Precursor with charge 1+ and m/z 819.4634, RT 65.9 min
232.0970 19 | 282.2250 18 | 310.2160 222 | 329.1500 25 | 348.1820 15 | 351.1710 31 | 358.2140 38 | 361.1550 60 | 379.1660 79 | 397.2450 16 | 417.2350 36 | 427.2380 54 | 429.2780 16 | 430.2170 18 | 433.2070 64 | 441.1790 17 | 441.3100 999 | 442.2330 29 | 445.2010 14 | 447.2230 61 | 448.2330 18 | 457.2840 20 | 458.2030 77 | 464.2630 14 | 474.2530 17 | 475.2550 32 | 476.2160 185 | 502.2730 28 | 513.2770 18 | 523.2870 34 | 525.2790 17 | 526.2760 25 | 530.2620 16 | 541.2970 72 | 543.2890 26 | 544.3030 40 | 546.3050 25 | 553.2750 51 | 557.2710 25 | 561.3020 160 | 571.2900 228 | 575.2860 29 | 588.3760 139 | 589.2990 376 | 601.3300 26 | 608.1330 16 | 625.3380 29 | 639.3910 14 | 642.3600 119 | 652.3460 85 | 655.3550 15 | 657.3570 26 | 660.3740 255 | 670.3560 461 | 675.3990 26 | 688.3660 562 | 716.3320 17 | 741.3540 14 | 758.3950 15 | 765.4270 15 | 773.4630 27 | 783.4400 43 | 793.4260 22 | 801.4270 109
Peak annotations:
441.3100,y(4)
588.3760,y(5)
675.3990,y(6)
232.0970,b(3)
379.1660,b(4)
476.2160,b(5)
589.2990,b(6)
688.3660,b(7)
361.1550,b(4)-H2O
458.2030,b(5)-H2O
571.2900,b(6)-H2O
670.3560,b(7)-H2O
351.1710,a(4)
561.3020,a(6)
660.3740,a(7)
310.2160,PLV internal
358.2140,FPL internal
457.2840,FPLV internal
Best hit: SGSFPLVL
Certainty: secure
Share of listed intensity explained: 73%
Bond coverage: 6 of 7
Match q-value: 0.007
Protein: Thyrotroph embryonic factor (TEF, Q10587)
Taxon: Homo sapiens

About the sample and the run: The sample was obtained from Homo sapiens. Sample details: material: pancreatic islets; clinical group: non-diabetic donor; treatment: none (untreated); extract: HLA class I-bound peptides (W6/32 immunoprecipitation). No digest: the peptides were measured without adding a protease. Which instrument? timsTOF SCP.